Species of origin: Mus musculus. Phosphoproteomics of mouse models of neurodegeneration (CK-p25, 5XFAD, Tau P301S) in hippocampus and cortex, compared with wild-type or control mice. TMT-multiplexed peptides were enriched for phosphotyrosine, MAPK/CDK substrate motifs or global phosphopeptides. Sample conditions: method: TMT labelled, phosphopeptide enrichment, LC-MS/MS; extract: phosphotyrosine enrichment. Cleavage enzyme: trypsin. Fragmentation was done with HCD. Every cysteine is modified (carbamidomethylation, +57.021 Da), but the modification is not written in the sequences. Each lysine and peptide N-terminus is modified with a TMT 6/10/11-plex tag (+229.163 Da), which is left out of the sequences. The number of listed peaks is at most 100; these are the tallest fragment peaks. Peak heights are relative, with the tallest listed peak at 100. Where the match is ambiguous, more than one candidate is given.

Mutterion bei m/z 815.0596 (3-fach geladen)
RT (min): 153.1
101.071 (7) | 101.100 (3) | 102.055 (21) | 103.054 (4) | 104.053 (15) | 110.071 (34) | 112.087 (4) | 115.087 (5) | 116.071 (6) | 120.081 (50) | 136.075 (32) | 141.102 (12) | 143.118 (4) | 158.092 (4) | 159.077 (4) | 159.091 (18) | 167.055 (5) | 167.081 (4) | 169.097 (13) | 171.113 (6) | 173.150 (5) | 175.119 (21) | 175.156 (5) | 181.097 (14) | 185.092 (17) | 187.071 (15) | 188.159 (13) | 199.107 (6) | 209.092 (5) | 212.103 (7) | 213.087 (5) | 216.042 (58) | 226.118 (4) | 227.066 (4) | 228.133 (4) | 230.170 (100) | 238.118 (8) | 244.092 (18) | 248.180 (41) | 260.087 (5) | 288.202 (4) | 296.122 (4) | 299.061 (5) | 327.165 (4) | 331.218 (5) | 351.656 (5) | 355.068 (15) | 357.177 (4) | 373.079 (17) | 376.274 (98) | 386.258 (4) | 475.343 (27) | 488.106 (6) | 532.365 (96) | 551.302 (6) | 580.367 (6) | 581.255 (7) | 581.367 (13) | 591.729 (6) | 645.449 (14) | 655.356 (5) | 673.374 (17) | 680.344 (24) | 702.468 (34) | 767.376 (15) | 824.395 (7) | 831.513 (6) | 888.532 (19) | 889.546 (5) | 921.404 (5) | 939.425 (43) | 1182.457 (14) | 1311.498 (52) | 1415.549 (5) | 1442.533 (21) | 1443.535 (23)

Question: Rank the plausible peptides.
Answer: TGYESGDY[+79.9663]EMLGEGLGVK [0.99]

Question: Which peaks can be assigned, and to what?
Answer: 102.055 = imm(E), 104.053 = imm(M), 136.075 = imm(Y), 143.118 = internal LG-CO, 159.077 = internal GE-CO, 171.113 = internal LG, 187.071 = internal GE, 216.042 = imm(Y(ph)), 228.133 = internal GLG, 230.170 = cleaved tag, 244.092 = internal GEG, 260.087 = internal SGD, 331.218 = b1, 355.068 = internal Y[+79.9663]E-H2O, 357.177 = internal LGEG, 373.079 = internal Y[+79.9663]E, 376.274 = y1, 475.343 = y2, 488.106 = internal DY[+79.9663]E, 532.365 = y3, 551.302 = b3, 645.449 = y4, 680.344 = b4, 702.468 = y5, 767.376 = b5, 824.395 = b6, 831.513 = y6, 888.532 = y7, 921.404 = b7-H2O, 939.425 = b7, 1182.457 = b8, 1311.498 = b9, 1442.533 = b10, 1443.535 = b10 M+1

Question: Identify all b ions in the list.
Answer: b1, b3, b4, b5, b6, b7, b8, b9 and b10.

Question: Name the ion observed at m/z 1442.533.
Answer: Peak at m/z 1442.533, assigned b10: the first 10 residues (TGYESGDYEM), charge 1+.

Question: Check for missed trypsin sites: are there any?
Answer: Missed sites: 0.